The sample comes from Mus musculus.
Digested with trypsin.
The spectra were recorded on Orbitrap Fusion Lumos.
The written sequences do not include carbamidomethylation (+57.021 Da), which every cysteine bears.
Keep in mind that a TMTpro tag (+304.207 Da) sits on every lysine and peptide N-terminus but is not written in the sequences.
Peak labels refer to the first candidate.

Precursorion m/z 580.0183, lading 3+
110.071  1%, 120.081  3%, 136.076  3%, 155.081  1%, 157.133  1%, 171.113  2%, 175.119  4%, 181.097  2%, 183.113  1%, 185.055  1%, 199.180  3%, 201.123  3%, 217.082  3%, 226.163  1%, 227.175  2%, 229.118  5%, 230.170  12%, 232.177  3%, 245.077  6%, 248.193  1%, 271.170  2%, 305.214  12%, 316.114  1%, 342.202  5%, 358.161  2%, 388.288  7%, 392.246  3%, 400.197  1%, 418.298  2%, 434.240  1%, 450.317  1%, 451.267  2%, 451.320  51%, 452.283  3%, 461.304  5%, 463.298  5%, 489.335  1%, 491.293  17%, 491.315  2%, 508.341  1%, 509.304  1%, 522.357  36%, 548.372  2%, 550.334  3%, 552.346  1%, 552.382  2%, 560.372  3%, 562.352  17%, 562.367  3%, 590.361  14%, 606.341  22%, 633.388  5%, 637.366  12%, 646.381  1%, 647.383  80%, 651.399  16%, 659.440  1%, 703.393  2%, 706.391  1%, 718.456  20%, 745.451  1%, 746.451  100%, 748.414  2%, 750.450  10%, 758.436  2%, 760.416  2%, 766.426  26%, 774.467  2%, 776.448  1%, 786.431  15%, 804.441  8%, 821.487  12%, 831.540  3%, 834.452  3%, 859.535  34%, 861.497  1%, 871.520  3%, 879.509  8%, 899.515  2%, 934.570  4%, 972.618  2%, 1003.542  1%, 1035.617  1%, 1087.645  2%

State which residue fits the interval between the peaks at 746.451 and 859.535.
The separation is 113.084, consistent with leucine or isoleucine (L/I) at residue mass 113.084.

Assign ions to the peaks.
746.451,b4
647.383,b3
451.320,y1
522.357,y2
859.535,b5
766.426,y4
718.456,a4
491.293,b1
651.399,y3
590.361,b2
305.214,whole tag
879.509,y5
245.077,int(DE)
229.118,int(LD)
633.388,y3-H2O
463.298,a1
342.202,int(ILD)
199.180,int(IL-CO)
201.123,int(LD-CO)
831.540,a5
562.367,a2
217.082,int(DE-CO)
748.414,y4-H2O
227.175,int(IL)
358.161,int(LDE)
1087.645,b7
972.618,b6
861.497,y5-H2O
316.114,int(DEA)
226.163,y1(2+)

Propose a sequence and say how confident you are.
WVGVILDEAK
Conf.: almost certain
Competing matches: none found